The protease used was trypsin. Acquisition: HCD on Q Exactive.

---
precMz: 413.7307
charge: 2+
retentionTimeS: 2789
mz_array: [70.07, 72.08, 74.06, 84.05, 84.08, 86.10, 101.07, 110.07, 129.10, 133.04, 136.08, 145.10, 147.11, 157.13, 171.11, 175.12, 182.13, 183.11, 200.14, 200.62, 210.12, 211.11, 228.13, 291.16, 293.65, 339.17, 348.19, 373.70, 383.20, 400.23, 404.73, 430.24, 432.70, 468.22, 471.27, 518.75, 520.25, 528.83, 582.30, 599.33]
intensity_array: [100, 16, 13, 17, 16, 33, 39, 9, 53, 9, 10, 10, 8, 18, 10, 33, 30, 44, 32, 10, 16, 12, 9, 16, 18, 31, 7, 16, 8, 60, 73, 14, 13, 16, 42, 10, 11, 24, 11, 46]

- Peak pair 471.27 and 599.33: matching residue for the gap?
  The peaks are 128.06 apart, matching glutamine (Q) with residue mass 128.06.

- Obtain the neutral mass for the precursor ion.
  825.447 Da, calculated as (m/z − 1.00728) × 2.

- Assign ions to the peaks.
  y1 (175.12); y3 (400.23); y4 (471.27); y5 (599.33); b2 (228.13); y3-NH3 (383.20); y5-NH3 (582.30); b2-H2O (210.12); b2-NH3 (211.11); b3-NH3 (339.17); a1 (101.07); a2 (200.14); precursor-H2O 2+ (404.73); Imm-P (70.07); Imm-V (72.08); Imm-Q-NH3 (84.05)

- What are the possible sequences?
  QVQAPQR, 99%

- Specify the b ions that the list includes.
  b2.

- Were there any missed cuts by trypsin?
  There are none.

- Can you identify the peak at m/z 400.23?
  mz=400.23; ion=y3; description=the last 3 residues (PQR), charge 1+

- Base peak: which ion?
  m/z 70.07 is assigned as Imm-P, that is, the immonium ion of proline.